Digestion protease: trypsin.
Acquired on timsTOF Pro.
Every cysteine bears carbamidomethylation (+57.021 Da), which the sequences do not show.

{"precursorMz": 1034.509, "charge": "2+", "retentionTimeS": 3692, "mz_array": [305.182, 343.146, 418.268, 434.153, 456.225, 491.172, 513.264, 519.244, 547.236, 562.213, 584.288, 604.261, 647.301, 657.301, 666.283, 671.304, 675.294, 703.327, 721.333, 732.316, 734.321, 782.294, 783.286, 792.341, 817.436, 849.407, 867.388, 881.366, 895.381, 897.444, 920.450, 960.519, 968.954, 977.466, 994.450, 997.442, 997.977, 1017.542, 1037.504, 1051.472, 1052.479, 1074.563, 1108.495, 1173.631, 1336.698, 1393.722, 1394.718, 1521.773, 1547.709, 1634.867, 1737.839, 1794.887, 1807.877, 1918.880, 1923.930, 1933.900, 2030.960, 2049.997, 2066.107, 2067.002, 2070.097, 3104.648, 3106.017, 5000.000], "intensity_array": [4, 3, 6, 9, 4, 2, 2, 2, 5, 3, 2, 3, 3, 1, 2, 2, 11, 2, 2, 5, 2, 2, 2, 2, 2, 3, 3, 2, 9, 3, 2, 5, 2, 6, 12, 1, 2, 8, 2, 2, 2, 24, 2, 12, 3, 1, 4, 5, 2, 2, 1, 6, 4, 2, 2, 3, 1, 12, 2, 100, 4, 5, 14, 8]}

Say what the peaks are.
305.182 [y3], 418.268 [y4], 434.153 [b3], 491.172 [int. CCIG], 519.244 [a4], 547.236 [b4], 604.261 [b5], 647.301 [a6], 675.294 [b6], 732.316 [b7], 867.388 [a8], 895.381 [b8], 960.519 [y9], 968.954 [y19-H2O++], 994.450 [b9], 1017.542 [y10], 1051.472 [b10], 1052.479 [b10 isotope], 1074.563 [y11], 1108.495 [b11], 1173.631 [y12], 1336.698 [y13], 1393.722 [y14], 1521.773 [y16], 1634.867 [y17], 1794.887 [y18]

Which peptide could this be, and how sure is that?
{"ICCIGAGYVGGPTCAIIASK": "99%"}

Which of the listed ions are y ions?
y3, y4, y9, y10, y11, y12, y13, y14, y16, y17 and y18.

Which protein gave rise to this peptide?
UDP-glucose 6-dehydrogenase (EDS130_LOCUS5167, A0A813TD67, Adineta ricciae), residues 29 to 48 (other genes whose proteins hold it: 15).

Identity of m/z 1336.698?
The ion y13 gives the peak at m/z 1336.698; it corresponds to the last 13 residues (YVGGPTCAIIASK), charge 1+.

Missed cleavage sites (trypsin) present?
No, none.